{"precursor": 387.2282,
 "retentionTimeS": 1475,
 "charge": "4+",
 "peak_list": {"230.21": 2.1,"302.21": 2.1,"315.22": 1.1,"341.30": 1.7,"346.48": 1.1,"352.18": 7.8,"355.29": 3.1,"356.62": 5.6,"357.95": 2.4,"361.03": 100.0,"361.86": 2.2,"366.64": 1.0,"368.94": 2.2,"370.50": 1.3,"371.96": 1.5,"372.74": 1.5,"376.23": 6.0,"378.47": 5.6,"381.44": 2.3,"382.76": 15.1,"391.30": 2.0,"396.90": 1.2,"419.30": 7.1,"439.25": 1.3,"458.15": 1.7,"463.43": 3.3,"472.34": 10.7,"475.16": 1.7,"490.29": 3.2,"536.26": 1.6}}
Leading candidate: [TMT6plex]-SASPHPHLNK[TMT6plex] (0.99)
Modifications: a TMT 6/10/11-plex tag on the N-terminus and a TMT 6/10/11-plex tag on K10 | Chemical formula: C63[13C]8H114N18[15N]2O18 | Calculated monoisotopic mass: 1544.8829 Da | Precursor mass error: +0.5 ppm | Cleavages seen: 3 of 9 | Organism: Mus musculus | Precursor neutral mass: 1544.884 Da
Explained peaks:
355.29,b5++
376.23,y1
382.76,precursor-H2O++++
419.30,y5++
472.34,b7++ or y2-H2O
490.29,y2

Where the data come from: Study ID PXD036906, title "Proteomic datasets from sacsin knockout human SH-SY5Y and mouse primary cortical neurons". Organism of origin: Mus musculus. Proteins were cut into peptides with trypsin. The fragmentation method was CID. Low-resolution MS/MS; allow 0.5 m/z on fragment masses.